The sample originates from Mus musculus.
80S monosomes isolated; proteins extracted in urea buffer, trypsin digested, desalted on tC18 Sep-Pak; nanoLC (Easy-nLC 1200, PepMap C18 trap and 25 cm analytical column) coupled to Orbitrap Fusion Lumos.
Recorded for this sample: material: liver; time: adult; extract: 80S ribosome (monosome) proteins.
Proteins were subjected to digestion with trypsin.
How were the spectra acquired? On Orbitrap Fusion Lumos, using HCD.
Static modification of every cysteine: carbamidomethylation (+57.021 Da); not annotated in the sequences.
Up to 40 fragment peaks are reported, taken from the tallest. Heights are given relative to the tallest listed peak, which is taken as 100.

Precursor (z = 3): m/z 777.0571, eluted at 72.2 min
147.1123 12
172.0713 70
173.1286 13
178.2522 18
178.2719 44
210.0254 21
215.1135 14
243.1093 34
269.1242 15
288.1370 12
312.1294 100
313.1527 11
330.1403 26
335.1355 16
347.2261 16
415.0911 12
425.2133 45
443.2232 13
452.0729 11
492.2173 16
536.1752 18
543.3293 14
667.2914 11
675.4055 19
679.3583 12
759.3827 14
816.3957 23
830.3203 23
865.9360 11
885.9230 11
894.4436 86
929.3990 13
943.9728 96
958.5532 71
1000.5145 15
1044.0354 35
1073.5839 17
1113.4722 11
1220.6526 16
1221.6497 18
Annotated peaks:
147.1123,y(1) +K
347.2261,y(3) +TV
675.4055,y(6) +SLQ
958.5532,y(9) +PSV
1073.5839,y(10) +D
1220.6526,y(11) +F
679.3583,y(12)++ +H
759.3827,y(13)++ +C
816.3957,y(14)++ +N
865.9360,y(15)++ +V
894.4436,y(16)++ +G
943.9728,y(17)++ +V
1000.5145,y(18)++ +I
1044.0354,y(19)++ +S
172.0713,b(2) +[+43.0058]-AG
243.1093,b(3) +A
330.1403,b(4) +S
443.2232,b(5) +I
885.9230,y(16)-NH3++
312.1294,b(4)-H2O
425.2133,b(5)-H2O
215.1135,a(3)
1221.6497,y(11) isotope
Peptide matches:
1. [+43.0058]-AGASIVGVNCHFDPSVSLQTVK 85%
Mods: carbamylation on the N-terminus; Elemental formula: C100H161N29O33S; Calculated mass: 2328.1532 Da; Bonds covered: 15 of 21; Protein's organism: Mus musculus; Measured neutral mass: 2328.149 Da